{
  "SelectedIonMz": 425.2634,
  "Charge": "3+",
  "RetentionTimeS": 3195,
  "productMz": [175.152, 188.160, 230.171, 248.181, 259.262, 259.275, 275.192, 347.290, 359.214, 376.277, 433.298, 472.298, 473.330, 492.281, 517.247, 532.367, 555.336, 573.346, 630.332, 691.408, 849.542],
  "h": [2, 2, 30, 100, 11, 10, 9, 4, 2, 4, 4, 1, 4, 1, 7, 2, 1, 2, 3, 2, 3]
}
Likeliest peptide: [+229.1629]-ELTLDPK[+229.1629]
Reliability: fairly confident, 90%
Mods: a TMT 6/10/11-plex tag on the N-terminus and a TMT 6/10/11-plex tag on K7
Chemical formula: C52[13C]8H102N10[15N]2O17
Precursor error: -0.9 ppm
Explained intensity: 22%
Bonds covered: 5 of 6
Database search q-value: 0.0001
Source protein: Phosphopentomutase (drm, P46353)
Protein positions: 184-190
Measured neutral mass: 1272.768 Da
Peak labels: 376.28 y(1), 473.33 y(2), 359.21 b(1), 472.30 b(2), 573.35 b(3), 555.34 b(3)-H2O, 230.17 whole tag

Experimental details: The analysed material came from Bacillus subtilis PY79. Recorded for this sample: strain: PY79; material: mature spores; extract: high pH reversed-phase peptide fraction; fraction: 3. Digestion protease: trypsin. The instrument was Orbitrap Fusion.